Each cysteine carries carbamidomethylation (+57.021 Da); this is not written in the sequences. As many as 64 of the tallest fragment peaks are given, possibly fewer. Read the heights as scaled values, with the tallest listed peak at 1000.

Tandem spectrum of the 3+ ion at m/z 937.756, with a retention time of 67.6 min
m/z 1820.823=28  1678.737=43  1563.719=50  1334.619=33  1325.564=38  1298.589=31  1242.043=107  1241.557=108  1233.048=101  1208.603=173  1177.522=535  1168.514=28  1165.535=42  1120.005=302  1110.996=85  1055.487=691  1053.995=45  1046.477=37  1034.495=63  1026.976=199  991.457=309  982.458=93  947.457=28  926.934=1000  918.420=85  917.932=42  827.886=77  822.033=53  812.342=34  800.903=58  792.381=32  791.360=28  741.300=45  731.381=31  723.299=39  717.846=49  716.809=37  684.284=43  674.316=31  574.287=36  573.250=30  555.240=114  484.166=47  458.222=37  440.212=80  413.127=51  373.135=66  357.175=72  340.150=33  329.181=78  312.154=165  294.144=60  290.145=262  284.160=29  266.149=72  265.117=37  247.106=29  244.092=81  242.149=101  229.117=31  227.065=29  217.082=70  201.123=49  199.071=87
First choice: ESLQDEGAEPTGYSAELSSEGIRDDR (confidence 99%)
PTMs: none; Chemical formula: C114H179N33O50; Calculated mass: 2810.2479 Da; Matched intensity: 81%; Backbone bonds with an ion: 15 of 25; Precursor neutral mass: 2810.246 Da; Residues the ladder does not order: E1-S2, P10-T11, G12-Y13, S14-E16, S19-E20, G21-D24, D25-R26
Ions assigned:
199.071 b2-H2O
201.123 int SL
217.082 b2
242.149 int LQ
244.092 int QD
290.145 y2
312.154 b3-H2O
329.181 int SLQ
357.175 int LQD
373.135 int QDE
440.212 b4-H2O
458.222 b4
555.240 b5-H2O
573.250 b5
574.287 y10++
684.284 b6-H2O
717.846 y13++
731.381 y6
741.300 b7-H2O
812.342 b8-H2O
827.886 y15++
917.932 y17-H2O++
918.420 y17-NH3++
926.934 y17++
947.457 y8
982.458 y18-H2O++
991.457 y18++
1026.976 y19++
1034.495 y9
1046.477 y20-H2O++
1055.487 y20++
1110.996 y21-H2O++
1120.005 y21++
1168.514 y22-H2O++
1177.522 y22++
1233.048 y23-NH3++
1241.557 y23++

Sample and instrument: Organism: Homo sapiens. The sample: strain: K562; treatment: none (nuclear proteome); extract: nuclear extract, FASP digest; method: label-free, SAX fractionation; fraction: SAX pH 3. Peptide fragmentation: HCD.